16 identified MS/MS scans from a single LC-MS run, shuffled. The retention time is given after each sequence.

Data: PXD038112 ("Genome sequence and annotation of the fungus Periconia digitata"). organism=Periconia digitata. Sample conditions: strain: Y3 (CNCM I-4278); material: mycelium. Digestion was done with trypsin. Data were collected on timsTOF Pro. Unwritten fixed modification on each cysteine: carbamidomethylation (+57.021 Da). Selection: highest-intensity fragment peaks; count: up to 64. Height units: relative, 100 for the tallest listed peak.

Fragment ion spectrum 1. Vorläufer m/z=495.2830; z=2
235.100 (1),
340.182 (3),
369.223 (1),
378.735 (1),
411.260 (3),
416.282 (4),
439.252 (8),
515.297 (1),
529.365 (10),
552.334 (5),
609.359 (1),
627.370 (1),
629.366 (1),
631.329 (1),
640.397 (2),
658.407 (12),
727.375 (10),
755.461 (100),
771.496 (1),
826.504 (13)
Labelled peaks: y4 (416.282) | y5 +I (529.365) | y6 +E (658.407) | y7 +P (755.461) | y8 +A (826.504) | y6-H2O (640.397) | y7-H2O++ (369.223) | internal PEI (340.182) | internal PEIV (439.252) | internal PEIVI (552.334) | internal PEIVIG (609.359)
Proposed peptides:
1. YAPEIVIGK 99%
Recorded at 23.7 min

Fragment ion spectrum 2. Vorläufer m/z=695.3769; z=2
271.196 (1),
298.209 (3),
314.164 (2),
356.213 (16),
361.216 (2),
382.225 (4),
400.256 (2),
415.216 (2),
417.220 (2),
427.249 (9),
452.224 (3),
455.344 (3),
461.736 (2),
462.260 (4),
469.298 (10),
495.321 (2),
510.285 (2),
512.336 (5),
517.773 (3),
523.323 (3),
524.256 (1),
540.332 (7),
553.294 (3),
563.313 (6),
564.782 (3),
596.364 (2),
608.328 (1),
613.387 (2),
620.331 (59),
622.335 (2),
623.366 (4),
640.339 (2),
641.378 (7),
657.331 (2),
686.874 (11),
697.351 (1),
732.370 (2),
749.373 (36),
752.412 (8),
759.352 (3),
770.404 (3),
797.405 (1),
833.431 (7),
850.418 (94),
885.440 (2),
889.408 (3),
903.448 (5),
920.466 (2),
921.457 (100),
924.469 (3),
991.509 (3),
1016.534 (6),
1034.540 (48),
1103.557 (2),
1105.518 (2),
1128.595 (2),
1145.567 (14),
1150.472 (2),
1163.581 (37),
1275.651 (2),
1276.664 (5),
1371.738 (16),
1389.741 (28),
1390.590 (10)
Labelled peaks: y3 +VSR (361.216) | y4 +T (462.260) | y5 +T (563.313) | y6 +G (620.331) | y7 +E (749.373) | y8 +T (850.418) | y9 +A (921.457) | y10 +L (1034.540) | y10++ (517.773) | y11 +E (1163.581) | y12 +L (1276.664) | b3 +LLE (356.213) | b4 +L (469.298) | b5 +A (540.332) | b6 +T (641.378) | b11 (1128.595) | y9-H2O (903.448) | y9-H2O++ (452.224) | y10-H2O (1016.534) | y11-H2O (1145.567) | b6-H2O (623.366) | b7-H2O (752.412) | a5 (512.336) | a6 (613.387) | precursor (1389.741) | internal ELAT (415.216) | internal LELA (427.249)
Proposed peptides:
1. LLELATEGTTVSR 99%
Recorded at 27.2 min

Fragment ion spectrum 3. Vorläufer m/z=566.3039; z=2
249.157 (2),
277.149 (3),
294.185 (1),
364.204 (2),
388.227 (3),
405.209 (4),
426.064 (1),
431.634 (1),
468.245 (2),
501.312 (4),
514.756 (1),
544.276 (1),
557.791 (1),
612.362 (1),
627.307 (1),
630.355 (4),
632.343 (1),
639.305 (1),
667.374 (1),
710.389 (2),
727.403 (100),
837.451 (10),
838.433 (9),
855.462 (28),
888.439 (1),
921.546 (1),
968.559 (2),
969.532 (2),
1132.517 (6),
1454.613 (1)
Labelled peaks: y3 +NVR (388.227) | y4 +I (501.312) | y5 +E (630.355) | y6 +P (727.403) | y6++ (364.204) | y7 +Q (855.462) | y8 +L (968.559) | b2 +YL (277.149) | b3 +Q (405.209) | y6-NH3 (710.389) | y7-H2O (837.451) | y7-NH3 (838.433) | a2 (249.157) | precursor-NH3++ (557.791) | internal LQPE (468.245)
Proposed peptides:
1. YLQPEINVR 99%
Recorded at 22.6 min

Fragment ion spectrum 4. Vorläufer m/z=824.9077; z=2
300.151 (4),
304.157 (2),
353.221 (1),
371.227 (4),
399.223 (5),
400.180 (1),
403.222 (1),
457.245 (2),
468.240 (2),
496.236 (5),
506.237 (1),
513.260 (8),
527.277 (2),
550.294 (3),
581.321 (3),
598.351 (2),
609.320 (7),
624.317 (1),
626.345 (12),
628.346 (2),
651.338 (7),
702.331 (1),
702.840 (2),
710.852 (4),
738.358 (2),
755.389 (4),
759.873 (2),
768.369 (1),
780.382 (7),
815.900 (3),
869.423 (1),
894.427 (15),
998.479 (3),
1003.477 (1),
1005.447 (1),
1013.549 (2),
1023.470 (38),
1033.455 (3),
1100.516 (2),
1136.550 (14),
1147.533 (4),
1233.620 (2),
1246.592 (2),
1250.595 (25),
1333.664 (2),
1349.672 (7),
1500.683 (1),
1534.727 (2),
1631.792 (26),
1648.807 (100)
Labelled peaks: y2 +ER (304.157) | y3 +V (403.222) | y4 +F (550.294) | y5 +T (651.338) | y6 +E (780.382) | y7 +N (894.427) | y8 +E (1023.470) | y9 +I (1136.550) | y10 +N (1250.595) | y11 +V (1349.672) | y12++ +A (710.852) | y13++ +D (768.369) | b3 +IDA (300.151) | b4 +V (399.223) | b5 +N (513.260) | b6 +I (626.345) | b7 +E (755.389) | b8 +N (869.423) | b9 +E (998.479) | b11 +TF (1246.592) | y8-H2O (1005.447) | y12-NH3++ (702.331) | b5-NH3 (496.236) | b6-NH3 (609.320) | b7-NH3 (738.358) | a4 (371.227) | a6 (598.351) | precursor-H2O++ (815.900) | precursor (1648.807) | internal DAVN (400.180)
Proposed peptides:
1. IDAVNIENETFVER 99%
Recorded at 30.3 min

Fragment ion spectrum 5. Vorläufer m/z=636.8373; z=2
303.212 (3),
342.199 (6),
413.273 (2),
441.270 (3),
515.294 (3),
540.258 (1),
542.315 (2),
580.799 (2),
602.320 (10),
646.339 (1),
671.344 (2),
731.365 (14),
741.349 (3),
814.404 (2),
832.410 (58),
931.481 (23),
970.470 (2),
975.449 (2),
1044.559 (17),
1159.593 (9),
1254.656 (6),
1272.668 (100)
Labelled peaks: y2 +KR (303.212) | y4 +PD (515.294) | y5 +S (602.320) | y6 +E (731.365) | y7 +T (832.410) | y8 +V (931.481) | y9 +L (1044.559) | y10 +D (1159.593) | b3 +LDL (342.199) | b4 +V (441.270) | b5 +T (542.315) | b9 (970.470) | y7-H2O (814.404) | a4 (413.273) | precursor (1272.668)
Proposed peptides:
1. LDLVTESPDKR 99%
Recorded at 16.0 min

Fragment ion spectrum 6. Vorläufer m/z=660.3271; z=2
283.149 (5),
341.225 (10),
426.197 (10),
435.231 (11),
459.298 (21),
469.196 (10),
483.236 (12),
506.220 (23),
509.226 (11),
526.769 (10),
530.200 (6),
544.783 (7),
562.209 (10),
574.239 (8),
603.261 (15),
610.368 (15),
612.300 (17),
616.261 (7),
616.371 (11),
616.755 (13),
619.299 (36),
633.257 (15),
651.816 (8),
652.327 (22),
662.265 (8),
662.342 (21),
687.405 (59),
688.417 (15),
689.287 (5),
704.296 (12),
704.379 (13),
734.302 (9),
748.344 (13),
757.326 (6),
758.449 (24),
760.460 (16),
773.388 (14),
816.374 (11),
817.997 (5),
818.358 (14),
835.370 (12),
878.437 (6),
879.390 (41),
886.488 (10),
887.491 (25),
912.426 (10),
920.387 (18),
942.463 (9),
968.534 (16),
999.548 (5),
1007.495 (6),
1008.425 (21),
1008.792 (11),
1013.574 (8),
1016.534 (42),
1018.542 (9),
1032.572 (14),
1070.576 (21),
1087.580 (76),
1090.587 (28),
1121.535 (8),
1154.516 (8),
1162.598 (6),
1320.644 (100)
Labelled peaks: y6 (687.405) | y7 +A (758.449) | y8 +E (887.491) | y9 +E (1016.534) | y10 +A (1087.580) | b5 (562.209) | b6 +A (633.257) | b7 +T (734.302) | precursor-NH3++ (651.816)
Proposed peptides:
1. TMAEEATQGILR 99%
Likely co-fragmented peptide: EALEMELSDER/2 at m/z 661.30, with y4 (506.220) | y5 (619.299) | y6 (748.344) | b7 (816.374) | y7 (879.390) | y8 (1008.425)
Recorded at 25.2 min

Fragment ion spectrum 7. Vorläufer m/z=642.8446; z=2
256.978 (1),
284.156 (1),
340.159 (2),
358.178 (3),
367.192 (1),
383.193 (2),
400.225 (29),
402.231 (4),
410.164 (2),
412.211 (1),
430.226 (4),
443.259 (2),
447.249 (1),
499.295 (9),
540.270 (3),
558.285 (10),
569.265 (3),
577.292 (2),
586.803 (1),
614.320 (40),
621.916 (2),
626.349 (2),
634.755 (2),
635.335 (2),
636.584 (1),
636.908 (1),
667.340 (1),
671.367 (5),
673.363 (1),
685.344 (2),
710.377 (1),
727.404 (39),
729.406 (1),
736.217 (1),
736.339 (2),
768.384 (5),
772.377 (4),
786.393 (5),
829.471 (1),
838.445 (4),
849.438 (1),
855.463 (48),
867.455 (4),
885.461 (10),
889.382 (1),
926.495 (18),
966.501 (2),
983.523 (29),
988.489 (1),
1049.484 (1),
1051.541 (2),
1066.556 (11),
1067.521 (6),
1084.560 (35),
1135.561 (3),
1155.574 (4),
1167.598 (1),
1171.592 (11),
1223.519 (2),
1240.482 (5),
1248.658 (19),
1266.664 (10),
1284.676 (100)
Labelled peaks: y4 (400.225) | y5 +V (499.295) | y6 +D (614.320) | y7 +I (727.404) | y8 +Q (855.463) | y9 +A (926.495) | y10 +G (983.523) | y11 +T (1084.560) | y12 +S (1171.592) | b5 (430.226) | b6 +Q (558.285) | b7 +I (671.367) | b8 +D (786.393) | b9 +V (885.461) | y7-NH3 (710.377) | y10-NH3 (966.501) | y11-H2O (1066.556) | y12-H2O++ (577.292) | b3-H2O (284.156) | b5-H2O (412.211) | b6-H2O (540.270) | b8-H2O (768.384) | b9-H2O (867.455) | a5 (402.231) | precursor (1284.676)
Proposed peptides:
1. LSTGAQIDVPGAR 99%
Recorded at 21.6 min

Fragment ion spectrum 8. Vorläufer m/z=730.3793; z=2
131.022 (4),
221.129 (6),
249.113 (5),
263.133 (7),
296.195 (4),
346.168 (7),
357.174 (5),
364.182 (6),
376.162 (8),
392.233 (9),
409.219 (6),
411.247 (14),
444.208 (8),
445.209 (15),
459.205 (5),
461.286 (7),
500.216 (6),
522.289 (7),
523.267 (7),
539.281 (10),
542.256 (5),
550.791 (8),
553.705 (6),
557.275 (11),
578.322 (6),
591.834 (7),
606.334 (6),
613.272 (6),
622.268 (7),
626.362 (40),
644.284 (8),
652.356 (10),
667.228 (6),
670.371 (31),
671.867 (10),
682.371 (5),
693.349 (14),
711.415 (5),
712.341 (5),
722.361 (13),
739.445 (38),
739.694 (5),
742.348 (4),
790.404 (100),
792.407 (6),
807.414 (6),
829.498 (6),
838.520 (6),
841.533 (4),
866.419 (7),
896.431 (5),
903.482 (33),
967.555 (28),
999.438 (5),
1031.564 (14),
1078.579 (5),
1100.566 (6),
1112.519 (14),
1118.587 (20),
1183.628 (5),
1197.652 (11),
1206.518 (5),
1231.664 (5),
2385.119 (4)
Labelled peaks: y6 (578.322) | y7 +D (693.349) | y8 +P (790.404) | y9 +L (903.482) | y10 +Q (1031.564) | y11 +S (1118.587) | y12 +L (1231.664) | b6 (670.371) | y11-H2O (1100.566) | y11-H2O++ (550.791) | b5-H2O (539.281) | b6-H2O (652.356)
Proposed peptides:
1. DLLSQLPDGIFGGK 99%
Recorded at 39.4 min

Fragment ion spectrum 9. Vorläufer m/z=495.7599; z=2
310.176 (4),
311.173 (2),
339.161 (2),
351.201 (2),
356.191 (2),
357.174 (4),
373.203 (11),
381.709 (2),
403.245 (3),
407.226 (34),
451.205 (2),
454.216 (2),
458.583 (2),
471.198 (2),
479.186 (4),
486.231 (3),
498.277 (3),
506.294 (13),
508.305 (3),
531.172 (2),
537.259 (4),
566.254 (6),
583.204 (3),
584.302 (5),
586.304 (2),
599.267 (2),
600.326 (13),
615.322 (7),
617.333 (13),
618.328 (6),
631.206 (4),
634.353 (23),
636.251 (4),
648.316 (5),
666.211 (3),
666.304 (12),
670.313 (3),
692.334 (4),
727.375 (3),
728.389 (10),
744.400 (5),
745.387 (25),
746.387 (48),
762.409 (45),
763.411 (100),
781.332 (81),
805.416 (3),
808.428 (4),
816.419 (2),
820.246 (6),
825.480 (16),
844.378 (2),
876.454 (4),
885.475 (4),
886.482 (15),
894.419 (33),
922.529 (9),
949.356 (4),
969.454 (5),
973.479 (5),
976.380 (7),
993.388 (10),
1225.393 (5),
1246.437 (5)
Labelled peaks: y2 +YK (310.176) | y3 +P (407.226) | y4 +V (506.294) | y5 +Q (634.353) | y6 +Q (762.409) | y6++ (381.709) | b3 +DIQ (357.174) | b5 +QV (584.302) | y6-NH3 (745.387) | b3-H2O (339.161) | internal QQV (356.191)
Proposed peptides:
1. DIQQVPYK 99%
Recorded at 16.1 min

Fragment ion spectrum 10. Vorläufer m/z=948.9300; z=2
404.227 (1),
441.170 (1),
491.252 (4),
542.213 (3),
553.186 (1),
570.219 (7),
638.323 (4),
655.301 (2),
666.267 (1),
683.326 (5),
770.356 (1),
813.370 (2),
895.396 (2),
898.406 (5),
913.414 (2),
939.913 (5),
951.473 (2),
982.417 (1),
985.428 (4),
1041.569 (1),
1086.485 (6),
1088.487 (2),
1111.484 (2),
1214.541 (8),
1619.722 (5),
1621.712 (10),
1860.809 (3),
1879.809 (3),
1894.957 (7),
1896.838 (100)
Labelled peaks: y4 (404.227) | y5 +S (491.252) | y6 +F (638.323) | y8 +EM (898.406) | y9 +S (985.428) | y10 +T (1086.485) | y11 +Q (1214.541) | y14 +YEL (1619.722) | b3 +YNY (441.170) | b4 +E (570.219) | y12-H2O++ (655.301) | b4-NH3 (553.186) | b5-NH3 (666.267) | b7-NH3 (895.396) | b8-NH3 (982.417) | precursor-H2O++ (939.913) | precursor (1896.838)
Proposed peptides:
1. YNYELQTSEMFSTAGR 90%
Recorded at 30.9 min

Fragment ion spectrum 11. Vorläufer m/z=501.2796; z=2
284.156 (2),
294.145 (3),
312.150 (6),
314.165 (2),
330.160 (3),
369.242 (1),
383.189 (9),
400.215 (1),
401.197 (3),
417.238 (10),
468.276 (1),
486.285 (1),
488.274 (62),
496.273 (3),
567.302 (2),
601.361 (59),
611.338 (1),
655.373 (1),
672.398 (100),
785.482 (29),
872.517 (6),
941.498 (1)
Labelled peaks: y3 +IER (417.238) | y4 +A (488.274) | y5 +I (601.361) | y6 +A (672.398) | y7 +I (785.482) | y8 +S (872.517) | b3 +ESI (330.160) | b4 +A (401.197) | y3-NH3 (400.215) | y6-NH3 (655.373) | b3-H2O (312.150) | b4-H2O (383.189) | b5-H2O (496.273) | b6-H2O (567.302) | internal AIE (314.165) | internal IAIA (369.242)
Proposed peptides:
1. ESIAIAIER 99%
Recorded at 24.4 min

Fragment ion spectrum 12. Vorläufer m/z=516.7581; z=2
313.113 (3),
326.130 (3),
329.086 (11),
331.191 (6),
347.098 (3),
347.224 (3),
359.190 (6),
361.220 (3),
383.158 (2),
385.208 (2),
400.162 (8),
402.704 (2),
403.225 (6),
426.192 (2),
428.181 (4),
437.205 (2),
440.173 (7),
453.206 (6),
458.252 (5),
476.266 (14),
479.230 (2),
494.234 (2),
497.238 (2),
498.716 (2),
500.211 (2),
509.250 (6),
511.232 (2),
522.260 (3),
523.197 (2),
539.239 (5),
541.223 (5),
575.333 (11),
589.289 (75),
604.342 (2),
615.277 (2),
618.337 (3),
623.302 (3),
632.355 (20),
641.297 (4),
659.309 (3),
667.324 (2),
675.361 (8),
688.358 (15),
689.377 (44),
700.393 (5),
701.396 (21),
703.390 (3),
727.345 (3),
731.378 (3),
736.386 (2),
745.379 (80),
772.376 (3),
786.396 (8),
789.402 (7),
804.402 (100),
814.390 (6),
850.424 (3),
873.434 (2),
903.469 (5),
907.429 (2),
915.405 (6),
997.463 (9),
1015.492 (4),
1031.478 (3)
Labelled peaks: y3 +TVK (347.224) | y4 +E (476.266) | y5 +V (575.333) | y6 +G (632.355) | y7 +G (689.377) | y8 +D (804.402) | y8++ (402.704) | y9 +V (903.469) | y4-H2O (458.252) | y8-H2O (786.396) | b3-H2O (326.130) | b5-H2O (440.173) | b6-H2O (539.239)
Proposed peptides:
1. EVDGGVETVK 99%
Likely co-fragmented peptide: ECGVADEVR/2 at m/z 517.73, with b3 (347.098) | y3 (403.225) | y5 (589.289) | y6 (688.358) | y7 (745.379)
Recorded at 11.3 min

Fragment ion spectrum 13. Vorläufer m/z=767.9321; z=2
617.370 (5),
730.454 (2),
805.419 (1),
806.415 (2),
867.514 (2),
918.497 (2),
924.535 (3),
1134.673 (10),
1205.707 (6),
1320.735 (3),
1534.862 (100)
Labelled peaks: y5 (617.370) | y6 +I (730.454) | y7 +H (867.514) | y8 +G (924.535) | y10 +PL (1134.673) | y11 +A (1205.707) | y12 +D (1320.735) | b8 (805.419) | b9 +I (918.497) | precursor (1534.862)
Proposed peptides:
1. TLDAPLGHIPVFVR 99%
Recorded at 33.9 min

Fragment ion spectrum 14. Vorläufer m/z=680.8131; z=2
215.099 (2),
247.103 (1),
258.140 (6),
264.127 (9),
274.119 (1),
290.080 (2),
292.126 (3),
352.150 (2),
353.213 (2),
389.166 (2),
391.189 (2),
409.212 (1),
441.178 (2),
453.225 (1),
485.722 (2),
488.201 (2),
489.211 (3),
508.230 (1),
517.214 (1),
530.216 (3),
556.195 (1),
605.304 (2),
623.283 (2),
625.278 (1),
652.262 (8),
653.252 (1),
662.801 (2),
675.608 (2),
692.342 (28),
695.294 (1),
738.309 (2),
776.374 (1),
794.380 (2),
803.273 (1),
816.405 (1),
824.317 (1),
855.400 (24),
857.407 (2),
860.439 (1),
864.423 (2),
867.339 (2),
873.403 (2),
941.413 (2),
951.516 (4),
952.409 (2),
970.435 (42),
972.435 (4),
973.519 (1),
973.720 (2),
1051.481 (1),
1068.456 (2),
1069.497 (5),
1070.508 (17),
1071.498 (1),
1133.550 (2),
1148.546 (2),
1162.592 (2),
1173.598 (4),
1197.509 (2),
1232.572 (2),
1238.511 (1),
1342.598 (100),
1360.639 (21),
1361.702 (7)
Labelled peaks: y5 (605.304) | y6 +S (692.342) | y7 +Y (855.400) | y8 +D (970.435) | y8++ (485.722) | y9 +V (1069.497) | y10 +Y (1232.572) | b2 +QY (292.126) | b3 +V (391.189) | y2-H2O (258.140) | y8-H2O (952.409) | y9-H2O (1051.481) | b2-H2O (274.119) | b4-H2O (488.201) | b5-NH3 (652.262) | b6-H2O (738.309) | b7-H2O (867.339) | b9-NH3 (1068.456) | b10-NH3 (1197.509)
Proposed peptides:
1. QYVDYSESLEK 99%
Recorded at 20.3 min

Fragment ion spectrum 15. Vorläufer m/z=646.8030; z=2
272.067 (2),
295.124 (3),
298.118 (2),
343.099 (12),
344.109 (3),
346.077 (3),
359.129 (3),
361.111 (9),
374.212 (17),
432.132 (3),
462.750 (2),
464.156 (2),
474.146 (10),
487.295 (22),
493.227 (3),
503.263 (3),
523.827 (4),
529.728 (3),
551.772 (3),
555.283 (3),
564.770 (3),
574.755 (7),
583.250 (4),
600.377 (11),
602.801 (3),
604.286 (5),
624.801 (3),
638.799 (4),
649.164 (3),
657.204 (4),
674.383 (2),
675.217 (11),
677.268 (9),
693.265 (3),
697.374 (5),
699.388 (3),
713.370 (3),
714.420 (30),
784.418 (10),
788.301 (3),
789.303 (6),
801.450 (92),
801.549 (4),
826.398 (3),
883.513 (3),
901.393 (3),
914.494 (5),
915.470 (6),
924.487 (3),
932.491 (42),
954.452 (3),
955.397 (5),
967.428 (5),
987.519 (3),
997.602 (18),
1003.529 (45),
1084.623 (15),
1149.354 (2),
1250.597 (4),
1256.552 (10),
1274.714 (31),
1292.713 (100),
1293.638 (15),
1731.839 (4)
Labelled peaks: y3 +AQR (374.212) | y4 +L (487.295) | y5 +L (600.377) | y6 +N (714.420) | y7 +S (801.450) | y8 +M (932.491) | y9 +A (1003.529) | b3 +ECA (361.111) | y7-NH3 (784.418) | y8-NH3 (915.470) | b2-H2O (272.067) | b4-H2O (474.146) | b6-H2O (675.217) | b7-H2O (788.301)
Proposed peptides:
1. ECAMSNLLAQR 99%
Recorded at 25.3 min

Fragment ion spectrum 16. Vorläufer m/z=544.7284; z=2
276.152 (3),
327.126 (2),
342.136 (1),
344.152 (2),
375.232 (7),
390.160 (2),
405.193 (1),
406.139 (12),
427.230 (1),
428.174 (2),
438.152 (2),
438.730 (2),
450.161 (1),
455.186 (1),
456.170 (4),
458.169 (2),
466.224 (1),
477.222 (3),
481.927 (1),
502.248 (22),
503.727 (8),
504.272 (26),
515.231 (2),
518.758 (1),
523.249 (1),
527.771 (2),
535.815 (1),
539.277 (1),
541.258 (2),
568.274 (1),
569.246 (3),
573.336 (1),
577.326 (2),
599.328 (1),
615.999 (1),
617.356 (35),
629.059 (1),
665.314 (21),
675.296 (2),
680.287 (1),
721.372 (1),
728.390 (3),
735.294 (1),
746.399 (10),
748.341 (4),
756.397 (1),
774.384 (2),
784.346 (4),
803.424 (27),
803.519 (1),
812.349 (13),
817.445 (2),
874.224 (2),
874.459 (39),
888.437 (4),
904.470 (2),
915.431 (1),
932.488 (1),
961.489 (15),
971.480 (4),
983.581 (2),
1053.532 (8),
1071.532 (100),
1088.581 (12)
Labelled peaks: y2 +EK (276.152) | y3 +E (405.193) | y4 +P (502.248) | y5 +Y (665.314) | y6 +M(ox) (812.349) | b3-H2O (406.139)
Proposed peptides:
1. EFM(ox)YPEEK 99%
Likely co-fragmented peptide: QSAGELESLR/2 at m/z 545.27, with b4 (344.152) | y3 (375.232) | y4 (504.272) | y5 (617.356) | y6 (746.399) | y7 (803.424) | y8 (874.459) | b9 (915.431) | y9 (961.489)
Recorded at 15.8 min